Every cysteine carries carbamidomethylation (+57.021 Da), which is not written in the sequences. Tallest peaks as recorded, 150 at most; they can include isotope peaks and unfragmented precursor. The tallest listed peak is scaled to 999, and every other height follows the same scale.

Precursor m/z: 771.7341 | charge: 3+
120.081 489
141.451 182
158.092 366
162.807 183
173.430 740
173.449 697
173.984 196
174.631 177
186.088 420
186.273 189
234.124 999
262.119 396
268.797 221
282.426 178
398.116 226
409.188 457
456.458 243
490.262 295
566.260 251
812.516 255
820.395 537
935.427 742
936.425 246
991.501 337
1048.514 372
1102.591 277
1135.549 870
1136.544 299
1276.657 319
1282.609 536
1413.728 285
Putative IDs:
1. NAGASSSLVLHSSPLNVLMGSSGK, probability 0.60
Observed mass: 2312.180 Da
Fragment assignments:
m/z 158.092: a2
m/z 186.088: b2
m/z 566.260: y6
m/z 1102.591: y11
m/z 1276.657: y13
m/z 1413.728: y14
Apparently also in the isolation window: NFFSLDGCLANSAK (2+, m/z 772.37): b2 262.119, b3 409.188, y5 490.262, y8 820.395, y9 935.427, y10 1048.514, y11 1135.549, y12 1282.609

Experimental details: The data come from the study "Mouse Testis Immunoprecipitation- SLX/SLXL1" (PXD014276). This one is from Mus musculus. Recorded for this sample: material: testis lysate; treatment: SLX/SLXL1 antibody immunoprecipitation. The proteins underwent trypsin digestion. Tandem mass spectra were obtained by HCD.